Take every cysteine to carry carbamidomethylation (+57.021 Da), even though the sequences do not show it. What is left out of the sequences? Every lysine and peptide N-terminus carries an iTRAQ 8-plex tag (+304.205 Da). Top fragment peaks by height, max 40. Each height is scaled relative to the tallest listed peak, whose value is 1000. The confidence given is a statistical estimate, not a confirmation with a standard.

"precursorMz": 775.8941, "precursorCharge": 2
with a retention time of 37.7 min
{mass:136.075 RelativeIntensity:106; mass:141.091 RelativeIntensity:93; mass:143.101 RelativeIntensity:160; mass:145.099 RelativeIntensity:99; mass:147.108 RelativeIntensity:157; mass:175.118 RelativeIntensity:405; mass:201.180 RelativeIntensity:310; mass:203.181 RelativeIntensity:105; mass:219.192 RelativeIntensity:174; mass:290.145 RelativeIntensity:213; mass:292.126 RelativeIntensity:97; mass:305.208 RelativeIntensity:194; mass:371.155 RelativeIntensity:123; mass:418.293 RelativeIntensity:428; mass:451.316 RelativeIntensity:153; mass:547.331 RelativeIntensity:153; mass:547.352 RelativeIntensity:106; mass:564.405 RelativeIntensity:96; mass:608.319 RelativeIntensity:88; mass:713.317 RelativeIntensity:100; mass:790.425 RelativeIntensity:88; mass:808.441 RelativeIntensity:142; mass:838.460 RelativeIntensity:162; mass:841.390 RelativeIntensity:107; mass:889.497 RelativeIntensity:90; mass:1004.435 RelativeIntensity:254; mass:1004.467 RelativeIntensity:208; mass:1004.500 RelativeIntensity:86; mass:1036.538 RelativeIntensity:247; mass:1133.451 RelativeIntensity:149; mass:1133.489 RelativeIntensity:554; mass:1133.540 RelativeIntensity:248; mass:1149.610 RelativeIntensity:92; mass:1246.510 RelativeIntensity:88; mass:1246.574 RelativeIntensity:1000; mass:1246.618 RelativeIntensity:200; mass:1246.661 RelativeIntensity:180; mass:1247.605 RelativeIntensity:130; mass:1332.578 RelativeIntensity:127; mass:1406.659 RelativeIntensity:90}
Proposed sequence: IEYQFFEDR
Estimated confidence: near certain, 99%
Close rivals: none
Calculated mass: 1549.7720 Da
Explained intensity: 35%
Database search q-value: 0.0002
Source protein: UDP-glucose glycoprotein glucosyltransferase 1 (UGGT1, A0ABI7YAP5)
Residues: 964-972
Measured neutral mass: 1549.774 Da
Residues the ladder does not order: F5-E7
Marked peaks:
{mass:136.075 RelativeIntensity:106 ion:imm. Y; mass:141.091 RelativeIntensity:93 ion:?; mass:143.101 RelativeIntensity:160 ion:?; mass:145.099 RelativeIntensity:99 ion:?; mass:147.108 RelativeIntensity:157 ion:?; mass:175.118 RelativeIntensity:405 ion:y1; mass:201.180 RelativeIntensity:310 ion:?; mass:203.181 RelativeIntensity:105 ion:?; mass:219.192 RelativeIntensity:174 ion:?; mass:290.145 RelativeIntensity:213 ion:y2; mass:292.126 RelativeIntensity:97 ion:?; mass:305.208 RelativeIntensity:194 ion:whole tag; mass:371.155 RelativeIntensity:123 ion:?; mass:418.293 RelativeIntensity:428 ion:b1; mass:451.316 RelativeIntensity:153 ion:?; mass:547.331 RelativeIntensity:153 ion:b2; mass:547.352 RelativeIntensity:106 ion:?; mass:564.405 RelativeIntensity:96 ion:?; mass:608.319 RelativeIntensity:88 ion:?; mass:713.317 RelativeIntensity:100 ion:y5; mass:790.425 RelativeIntensity:88 ion:?; mass:808.441 RelativeIntensity:142 ion:?; mass:838.460 RelativeIntensity:162 ion:b4; mass:841.390 RelativeIntensity:107 ion:y6; mass:889.497 RelativeIntensity:90 ion:?; mass:1004.435 RelativeIntensity:254 ion:y7; mass:1004.467 RelativeIntensity:208 ion:?; mass:1004.500 RelativeIntensity:86 ion:?; mass:1036.538 RelativeIntensity:247 ion:?; mass:1133.451 RelativeIntensity:149 ion:?; mass:1133.489 RelativeIntensity:554 ion:y8; mass:1133.540 RelativeIntensity:248 ion:?; mass:1149.610 RelativeIntensity:92 ion:?; mass:1246.510 RelativeIntensity:88 ion:?; mass:1246.574 RelativeIntensity:1000 ion:?; mass:1246.618 RelativeIntensity:200 ion:?; mass:1246.661 RelativeIntensity:180 ion:?; mass:1247.605 RelativeIntensity:130 ion:?; mass:1332.578 RelativeIntensity:127 ion:?; mass:1406.659 RelativeIntensity:90 ion:?}

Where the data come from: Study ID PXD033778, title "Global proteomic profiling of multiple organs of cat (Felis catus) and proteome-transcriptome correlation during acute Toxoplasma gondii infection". Sample from Felis catus. The sample: time: 7 days post-infection. Proteolysis: trypsin. Acquisition was done on TripleTOF 5600.